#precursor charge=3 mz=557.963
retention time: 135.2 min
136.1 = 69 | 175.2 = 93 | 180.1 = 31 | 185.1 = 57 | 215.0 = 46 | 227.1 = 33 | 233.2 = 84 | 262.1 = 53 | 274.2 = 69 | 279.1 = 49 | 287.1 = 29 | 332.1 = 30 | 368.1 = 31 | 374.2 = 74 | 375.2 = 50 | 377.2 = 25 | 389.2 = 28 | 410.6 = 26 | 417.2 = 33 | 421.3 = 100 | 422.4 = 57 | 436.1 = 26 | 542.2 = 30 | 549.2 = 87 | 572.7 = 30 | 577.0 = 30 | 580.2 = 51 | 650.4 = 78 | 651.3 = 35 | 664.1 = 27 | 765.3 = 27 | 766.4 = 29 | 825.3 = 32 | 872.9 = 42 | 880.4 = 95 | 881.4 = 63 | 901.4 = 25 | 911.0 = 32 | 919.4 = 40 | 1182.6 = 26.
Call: FIIVGYVDDTQFVR
Chance of being right: 99%
Modifications: none | Calculated monoisotopic mass: 1670.8668 Da | Matched intensity: 43% | Bonds covered: 7 of 13 | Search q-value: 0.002 | Measured neutral mass: 1670.867 Da | Order not fixed by the main ion series: F1-I3, V4-V7, T10-Q11
Peak assignments: 175.2 [y1] | 274.2 [y2] | 421.3 [y3] | 650.4 [y5] | 765.3 [y6] | 880.4 [y7] | 374.2 [b3] | 1182.6 [y10-NH3] | 233.2 [a2] | 136.1 [imm(Y)] | 651.3 [y5 iso1] | 881.4 [y7 iso1]

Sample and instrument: The sample derives from Mus musculus. The proteins underwent trypsin digestion. Fragments were measured at unit resolution, so match them within 0.5 m/z.